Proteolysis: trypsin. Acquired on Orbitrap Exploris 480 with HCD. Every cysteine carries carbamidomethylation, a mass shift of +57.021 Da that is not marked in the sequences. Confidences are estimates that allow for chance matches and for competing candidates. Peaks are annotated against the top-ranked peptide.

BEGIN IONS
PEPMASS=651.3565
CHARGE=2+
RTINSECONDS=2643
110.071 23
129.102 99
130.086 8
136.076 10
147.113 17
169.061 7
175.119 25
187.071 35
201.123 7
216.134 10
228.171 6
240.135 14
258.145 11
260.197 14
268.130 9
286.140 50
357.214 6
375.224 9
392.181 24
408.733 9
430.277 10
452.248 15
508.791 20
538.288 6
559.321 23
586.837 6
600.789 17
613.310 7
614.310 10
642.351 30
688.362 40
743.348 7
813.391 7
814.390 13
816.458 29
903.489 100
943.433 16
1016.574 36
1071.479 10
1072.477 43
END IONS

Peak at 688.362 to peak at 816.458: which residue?
The gap is 128.096, which matches lysine (K), residue mass 128.095.

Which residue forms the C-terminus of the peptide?
R (arginine).

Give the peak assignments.
* 903.489 = y8
* 286.140 = b3
* 688.362 = y6
* 1016.574 = y9
* 187.071 = b2
* 642.351 = prec-H2O++
* 816.458 = y7
* 175.119 = y1
* 559.321 = y5
* 508.791 = y9++
* 452.248 = y8++
* 258.145 = a3
* 430.277 = y4
* 216.134 = int SK
* 408.733 = y7++
* 268.130 = b3-H2O
* 169.061 = b2-H2O
* 201.123 = int IS
* 586.837 = y11++
* 357.214 = int GVIS

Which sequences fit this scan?
EGVISKEEAIAR (prob. 99%)

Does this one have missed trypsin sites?
Yes; the enzyme missed 1, after K6.

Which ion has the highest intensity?
That peak, m/z 903.489, is y8: the last 8 residues (SKEEAIAR), charge 1+.

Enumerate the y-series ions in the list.
y1, y4, y5, y6, y7, y8, y9 and y11.

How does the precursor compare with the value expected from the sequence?
Calculation gives m/z 651.3566, hence an error of -0.2 ppm.